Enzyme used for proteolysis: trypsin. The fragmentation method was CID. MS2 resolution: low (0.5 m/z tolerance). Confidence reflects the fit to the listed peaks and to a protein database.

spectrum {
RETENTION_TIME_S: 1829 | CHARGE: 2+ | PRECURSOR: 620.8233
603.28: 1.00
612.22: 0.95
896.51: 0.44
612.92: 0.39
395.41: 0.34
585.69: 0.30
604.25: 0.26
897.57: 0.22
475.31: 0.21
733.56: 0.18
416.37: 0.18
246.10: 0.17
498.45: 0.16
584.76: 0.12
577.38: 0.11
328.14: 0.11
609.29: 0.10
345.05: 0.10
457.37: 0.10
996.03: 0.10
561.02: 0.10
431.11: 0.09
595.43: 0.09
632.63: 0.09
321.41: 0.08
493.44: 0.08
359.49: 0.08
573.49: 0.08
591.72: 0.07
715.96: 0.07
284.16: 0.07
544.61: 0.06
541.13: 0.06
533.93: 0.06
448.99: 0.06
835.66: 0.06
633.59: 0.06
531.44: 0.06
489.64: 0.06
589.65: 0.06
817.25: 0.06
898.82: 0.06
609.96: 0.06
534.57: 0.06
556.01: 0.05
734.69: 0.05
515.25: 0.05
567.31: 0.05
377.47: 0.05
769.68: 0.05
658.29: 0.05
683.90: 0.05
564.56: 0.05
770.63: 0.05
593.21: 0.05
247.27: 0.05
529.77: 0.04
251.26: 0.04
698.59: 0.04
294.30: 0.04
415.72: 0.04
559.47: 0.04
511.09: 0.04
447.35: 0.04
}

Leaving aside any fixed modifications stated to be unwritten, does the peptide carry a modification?
No, none.

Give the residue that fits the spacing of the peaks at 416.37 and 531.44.
It works out to 115.07, which fits aspartate (D) (residue mass 115.03).

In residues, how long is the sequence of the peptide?
A total of 10 residues.

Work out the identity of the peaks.
416.37	y3
531.44	y4
632.63	y5
733.56	y6
896.51	y7
498.45	y8^2+
246.10	b2
345.05	b3
609.29	b5
328.14	b3-NH3
612.22	precursor-H2O^2+
734.69	y6 isotope
897.57	y7 isotope

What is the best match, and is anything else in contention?
- MNVYTTDKIR | confident, 99%

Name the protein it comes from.
Elongation factor G (SAMN02745229_02341, A0A1M5ZJ88, Butyrivibrio fibrisolvens), residues 1 to 10 (shared; other genes: 2).

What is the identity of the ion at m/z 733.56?
The ion at m/z 733.56 is y6, corresponding to the last 6 residues (TTDKIR), charge 1+.